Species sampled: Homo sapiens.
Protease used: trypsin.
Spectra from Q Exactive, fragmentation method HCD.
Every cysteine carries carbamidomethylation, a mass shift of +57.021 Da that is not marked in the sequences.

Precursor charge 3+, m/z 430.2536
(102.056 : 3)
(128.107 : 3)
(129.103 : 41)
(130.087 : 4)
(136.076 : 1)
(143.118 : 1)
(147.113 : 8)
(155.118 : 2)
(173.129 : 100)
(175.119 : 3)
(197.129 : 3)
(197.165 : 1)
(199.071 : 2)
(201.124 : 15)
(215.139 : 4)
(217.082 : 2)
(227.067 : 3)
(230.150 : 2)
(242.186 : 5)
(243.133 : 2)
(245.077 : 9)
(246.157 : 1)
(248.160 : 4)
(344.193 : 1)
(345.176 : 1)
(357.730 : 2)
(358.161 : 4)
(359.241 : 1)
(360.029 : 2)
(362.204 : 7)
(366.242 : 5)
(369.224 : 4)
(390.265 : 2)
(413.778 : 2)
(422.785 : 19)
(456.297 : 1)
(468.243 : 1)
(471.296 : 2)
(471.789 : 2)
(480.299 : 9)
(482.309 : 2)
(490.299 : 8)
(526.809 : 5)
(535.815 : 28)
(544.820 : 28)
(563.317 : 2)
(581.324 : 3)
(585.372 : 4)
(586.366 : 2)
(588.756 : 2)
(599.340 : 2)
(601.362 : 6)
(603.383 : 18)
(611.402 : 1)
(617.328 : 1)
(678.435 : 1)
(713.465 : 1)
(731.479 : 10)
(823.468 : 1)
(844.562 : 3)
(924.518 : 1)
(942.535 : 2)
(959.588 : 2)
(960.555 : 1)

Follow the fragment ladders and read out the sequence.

Precursor: m/z 430.2536; charge: 3+; neutral mass: 1287.739 Da.

y-ion ladder, read starting at the C-terminus, from H2O plus a proton (19.018):
y1 147.113: +128.095 = K
y2 248.160: +101.047 = T
y3 362.204: +114.044 = N
y4 490.299: +128.095 = K
y5 603.383: +113.084 = L/I
y6 731.479: +128.096 = K
y7 844.562: +113.083 = L/I
y8 959.588: +115.026 = D
MH+ exceeds the last y ion by 329.16, corresponding to residues left unassigned

Reading, N- to C-terminus: [gap 329.16]DLKLKNTK (unresolved stretches are given as masses). Leu and Ile weigh the same, so both are written L.

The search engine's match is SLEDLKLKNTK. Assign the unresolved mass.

SLE accounts for the 329.16 gap (calc. 329.159).
Peptide mass: 1287.740 Da (calculated).

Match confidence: very high, 99%
What each peak is: 147.113 -> y1+, 248.160 -> y2+, 362.204 -> y3+, 490.299 -> y4+, 603.383 -> y5+, 731.479 -> y6+, 366.242 -> y6++, 844.562 -> y7+, 422.785 -> y7++, 959.588 -> y8+, 480.299 -> y8++, 544.820 -> y9++, 601.362 -> y10++, 201.124 -> b2+, 129.103 -> y1-H2O+, 130.087 -> y1-NH3+, 230.150 -> y2-H2O+, 344.193 -> y3-H2O+, 345.176 -> y3-NH3+, 585.372 -> y5-H2O+, 713.465 -> y6-H2O+, 357.730 -> y6-NH3++, 413.778 -> y7-H2O++, 471.296 -> y8-H2O++, 471.789 -> y8-NH3++, 535.815 -> y9-H2O++, 563.317 -> b10-NH3++, 173.129 -> a2+, 215.139 -> internal LE-CO, 217.082 -> internal ED-CO, 227.067 -> internal ED-H2O, 242.186 -> internal LK, 243.133 -> internal LE, 245.077 -> internal ED, 358.161 -> internal LED, 102.056 -> imm E